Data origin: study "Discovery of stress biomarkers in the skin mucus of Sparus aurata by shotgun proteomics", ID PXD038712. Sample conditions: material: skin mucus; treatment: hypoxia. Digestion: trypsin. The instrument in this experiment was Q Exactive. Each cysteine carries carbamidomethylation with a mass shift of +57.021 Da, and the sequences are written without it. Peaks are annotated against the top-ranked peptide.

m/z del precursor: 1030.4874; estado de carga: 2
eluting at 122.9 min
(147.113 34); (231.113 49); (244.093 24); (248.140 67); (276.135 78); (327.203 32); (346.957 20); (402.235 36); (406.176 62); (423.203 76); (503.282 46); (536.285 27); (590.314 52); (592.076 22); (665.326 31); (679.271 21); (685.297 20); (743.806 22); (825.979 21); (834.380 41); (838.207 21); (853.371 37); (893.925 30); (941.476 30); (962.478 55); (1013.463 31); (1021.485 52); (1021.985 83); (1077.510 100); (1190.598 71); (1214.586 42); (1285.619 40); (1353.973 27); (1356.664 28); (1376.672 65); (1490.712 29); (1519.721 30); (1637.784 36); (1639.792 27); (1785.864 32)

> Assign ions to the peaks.
147.113 y1 +K | 402.235 y4 +GPT | 503.282 y5 +T | 590.314 y6 +S | 834.380 y8 +DE | 962.478 y9 +K | 1077.510 y10 +D | 1190.598 y11 +L | 1376.672 y12 +W | 1490.712 y13 +N | 1637.784 y14 +F | 276.135 b2 +QF | 423.203 b3 +F | 327.203 y3-H2O | 406.176 b3-NH3 | 853.371 b6-NH3 | 248.140 a2 | 1021.485 precursor-H2O(2+) | 1021.985 precursor-NH3(2+)

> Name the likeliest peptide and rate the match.
* QFFFNWLDKDESTGPTK - confident, 99%

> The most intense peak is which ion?
The peak at m/z 1077.510 comes from y10, that is, the last 10 residues (DKDESTGPTK), charge 1+.